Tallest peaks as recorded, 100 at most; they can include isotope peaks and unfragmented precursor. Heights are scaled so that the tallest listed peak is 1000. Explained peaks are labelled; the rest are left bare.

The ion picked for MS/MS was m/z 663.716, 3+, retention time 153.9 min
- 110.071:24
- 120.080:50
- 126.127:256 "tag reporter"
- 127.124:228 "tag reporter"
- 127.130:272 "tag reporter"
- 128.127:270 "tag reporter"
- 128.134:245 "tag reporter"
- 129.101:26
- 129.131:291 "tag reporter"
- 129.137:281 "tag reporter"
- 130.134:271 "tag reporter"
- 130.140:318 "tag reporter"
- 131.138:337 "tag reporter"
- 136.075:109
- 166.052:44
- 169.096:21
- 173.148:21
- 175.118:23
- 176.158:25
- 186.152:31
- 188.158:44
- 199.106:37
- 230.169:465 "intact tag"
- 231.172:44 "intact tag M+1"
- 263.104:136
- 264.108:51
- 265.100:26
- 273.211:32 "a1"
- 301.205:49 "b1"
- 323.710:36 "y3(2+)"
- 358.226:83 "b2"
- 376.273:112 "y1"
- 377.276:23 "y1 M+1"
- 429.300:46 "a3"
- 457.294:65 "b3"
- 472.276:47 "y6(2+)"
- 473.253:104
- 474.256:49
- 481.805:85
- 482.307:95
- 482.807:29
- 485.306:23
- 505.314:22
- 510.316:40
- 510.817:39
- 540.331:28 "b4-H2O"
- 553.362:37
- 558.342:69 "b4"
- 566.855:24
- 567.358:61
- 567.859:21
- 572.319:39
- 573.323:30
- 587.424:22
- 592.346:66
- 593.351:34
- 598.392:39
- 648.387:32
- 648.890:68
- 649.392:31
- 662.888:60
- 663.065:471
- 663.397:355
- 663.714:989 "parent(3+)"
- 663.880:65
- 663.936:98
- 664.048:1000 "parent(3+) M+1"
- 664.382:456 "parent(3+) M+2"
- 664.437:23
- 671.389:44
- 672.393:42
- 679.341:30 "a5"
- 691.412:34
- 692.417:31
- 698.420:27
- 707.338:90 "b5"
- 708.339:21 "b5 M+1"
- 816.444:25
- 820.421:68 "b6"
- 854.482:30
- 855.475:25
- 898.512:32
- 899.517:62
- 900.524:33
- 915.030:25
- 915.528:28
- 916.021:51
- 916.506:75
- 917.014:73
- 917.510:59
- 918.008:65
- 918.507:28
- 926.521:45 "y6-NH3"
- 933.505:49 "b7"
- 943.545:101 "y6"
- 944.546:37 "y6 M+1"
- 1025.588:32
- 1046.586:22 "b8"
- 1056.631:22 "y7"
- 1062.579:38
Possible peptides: {"[TMT6plex]-AGVTC[Methylthio]IILPAENRK[TMT6plex]": 0.99}
Molecular formula: C81[13C]8H155N21[15N]2O23S2; Calculated monoisotopic mass: 1988.1317 Da; Share of listed intensity explained: 65%; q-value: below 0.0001; Order not fixed by the main ion series: P9-E11, N12-R13

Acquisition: Species in the dataset: Mus musculus and Rattus norvegicus. The proteins had been digested by trypsin. Acquired on Q Exactive HF.